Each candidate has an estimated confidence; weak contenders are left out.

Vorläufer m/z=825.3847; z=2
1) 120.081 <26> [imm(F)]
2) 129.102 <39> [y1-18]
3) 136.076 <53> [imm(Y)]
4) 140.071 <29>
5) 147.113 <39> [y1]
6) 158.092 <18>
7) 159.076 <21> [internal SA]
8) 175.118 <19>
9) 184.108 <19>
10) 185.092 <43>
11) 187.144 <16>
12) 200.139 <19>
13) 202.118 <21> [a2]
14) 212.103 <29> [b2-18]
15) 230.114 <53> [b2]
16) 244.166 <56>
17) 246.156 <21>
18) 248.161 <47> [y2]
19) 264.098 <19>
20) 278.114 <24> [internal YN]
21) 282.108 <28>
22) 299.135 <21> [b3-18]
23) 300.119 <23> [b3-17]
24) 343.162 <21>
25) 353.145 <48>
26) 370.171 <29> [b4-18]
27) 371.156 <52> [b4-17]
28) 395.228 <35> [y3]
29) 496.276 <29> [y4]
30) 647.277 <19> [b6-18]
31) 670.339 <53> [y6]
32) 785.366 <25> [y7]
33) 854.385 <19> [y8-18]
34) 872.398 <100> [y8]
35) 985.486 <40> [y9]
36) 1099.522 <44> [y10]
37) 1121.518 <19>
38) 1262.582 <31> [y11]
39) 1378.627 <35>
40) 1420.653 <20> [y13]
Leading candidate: QTSAYNISN[Deamidated]SSTFTK
Probability: 99%
Not ruled out: none in contention
Modified residues: deamidation on N9
Theoretical neutral mass: 1648.7580 Da
Precursor error: -1.9 ppm
From protein: Plexin-A1 (PLXNA1, Q9UIW2)
Organism: Homo sapiens
Order not fixed by the main ion series: Q1-T2, S3-A4

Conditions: The sample was taken from Homo sapiens. Experimental condition: clinical group: histologically normal; time: adult; material: frontal cortex; extract: SDS-PAGE gel protein fractionation; method: gel fractionation, LTQ Orbitrap Elite; fraction: 04. Digestion: trypsin. Fragmentation technique: HCD.